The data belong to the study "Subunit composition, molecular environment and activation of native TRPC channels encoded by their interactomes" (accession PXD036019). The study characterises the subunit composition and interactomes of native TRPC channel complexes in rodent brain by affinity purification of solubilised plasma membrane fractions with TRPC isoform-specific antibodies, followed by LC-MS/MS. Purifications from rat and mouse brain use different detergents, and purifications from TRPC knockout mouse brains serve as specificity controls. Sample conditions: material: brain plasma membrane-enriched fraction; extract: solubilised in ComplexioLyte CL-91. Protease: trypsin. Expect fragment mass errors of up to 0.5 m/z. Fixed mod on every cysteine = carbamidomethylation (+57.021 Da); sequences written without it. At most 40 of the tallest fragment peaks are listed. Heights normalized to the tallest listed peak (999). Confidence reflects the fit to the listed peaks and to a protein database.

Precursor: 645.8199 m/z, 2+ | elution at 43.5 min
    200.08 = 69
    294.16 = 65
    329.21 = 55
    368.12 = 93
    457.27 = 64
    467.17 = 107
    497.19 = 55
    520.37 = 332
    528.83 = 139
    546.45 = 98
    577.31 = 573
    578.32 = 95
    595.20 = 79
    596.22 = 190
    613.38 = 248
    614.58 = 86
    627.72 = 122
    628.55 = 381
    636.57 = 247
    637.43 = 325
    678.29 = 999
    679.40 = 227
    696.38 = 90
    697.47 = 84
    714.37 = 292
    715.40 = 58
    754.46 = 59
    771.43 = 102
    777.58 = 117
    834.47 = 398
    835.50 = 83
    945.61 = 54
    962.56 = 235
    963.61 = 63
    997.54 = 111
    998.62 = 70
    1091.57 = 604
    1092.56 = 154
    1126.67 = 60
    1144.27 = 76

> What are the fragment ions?
y2	294.16
y4	520.37
y5	577.31
y6	678.29
y7	777.58
y8	834.47
y9	962.56
y10	1091.57
y10^2	546.45
b2	200.08
b3	329.21
b4	457.27
b6	613.38
b7	714.37
b8	771.43
b10	997.54
y9-NH3	945.61
b5-NH3	497.19
b6-H2O	595.20
b7-H2O	696.38
b8-NH3	754.46
b11-H2O	1126.67
y5 13C	578.32
b6 13C	614.58
y6 13C	679.40
b7 13C	715.40
y8 13C	835.50
y9 13C	963.61
b10 13C	998.62
y10 13C	1092.56

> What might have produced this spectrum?
AQEQGVTGPEFK
Confidence in the match: 99%